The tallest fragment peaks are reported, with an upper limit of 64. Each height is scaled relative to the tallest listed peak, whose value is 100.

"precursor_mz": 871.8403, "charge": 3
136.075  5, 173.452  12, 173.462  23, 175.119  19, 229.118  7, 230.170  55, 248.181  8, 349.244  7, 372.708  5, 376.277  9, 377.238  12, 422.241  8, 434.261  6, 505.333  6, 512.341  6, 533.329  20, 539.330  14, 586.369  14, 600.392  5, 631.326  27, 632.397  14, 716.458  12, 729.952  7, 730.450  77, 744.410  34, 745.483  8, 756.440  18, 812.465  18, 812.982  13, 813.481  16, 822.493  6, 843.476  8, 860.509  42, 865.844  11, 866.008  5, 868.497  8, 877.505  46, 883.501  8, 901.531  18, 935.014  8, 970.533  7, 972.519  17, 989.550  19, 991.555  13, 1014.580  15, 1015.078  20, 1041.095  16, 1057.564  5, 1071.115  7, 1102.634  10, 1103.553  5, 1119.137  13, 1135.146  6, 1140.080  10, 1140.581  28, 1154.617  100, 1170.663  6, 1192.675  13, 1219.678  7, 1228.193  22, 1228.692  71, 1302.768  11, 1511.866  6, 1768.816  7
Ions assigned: y1 +R (175.12); y5 (586.37); y7 +PE (812.47); y8 +A (883.50); y9 +S (970.53); y10 +S (1057.56); y11 +P (1154.62); y12 +K(tmt) (1511.87); y12^2 (756.44); y13^2 +I (812.98); y14^2 +E (877.51); y15^2 +D (935.01); y16^2 +L (991.56); y17^2 +V (1041.10); y19^2 +GV (1119.14); b1 +(tmt)-F (377.24); b2 +G (434.26); b3 +V (533.33); b4 +V (632.40); b5 +L (745.48); b6 +D (860.51); b7 +E (989.55); b8 +I (1102.63); b9^2 +K(tmt) (730.45); b11^2 +PS (822.49); b12^2 +S (866.01); b13^2 +A (901.53); b15^2 +PE (1014.58); b16^2 +L (1071.12); b17^2 +Q (1135.15); b18^2 +A (1170.66); y14-18^2 (868.50); b11-18^2 (813.48); a1 (349.24); a3 (505.33); p-18^3 (865.84); internal-LD (229.12); internal-EIK(tmt) (600.39); intact tag (230.17); b15^2 M+1 (1015.08)
Interpretation: (tmt)-FGVVLDEIK(tmt)PSSAPELQAVR
ID confidence: secure, 99%
Calculated monoisotopic mass: 2612.4943 Da
Share of listed intensity explained: 66%
Bond coverage: 18 of 19
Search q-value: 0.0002
Source protein: Coatomer subunit epsilon (COPE, O14579)
Position in protein: 66-85
Taxon: Homo sapiens
Precursor neutral mass: 2612.499 Da
Order not fixed by the main ion series: P14-E15

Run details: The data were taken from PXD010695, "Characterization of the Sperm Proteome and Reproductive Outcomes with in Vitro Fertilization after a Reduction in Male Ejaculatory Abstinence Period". The analysed material came from Homo sapiens. Conditions of this sample: material: sperm from semen; clinical group: normal. Peptides were generated by digestion with trypsin. Instrument: Orbitrap Fusion (fragmentation by HCD).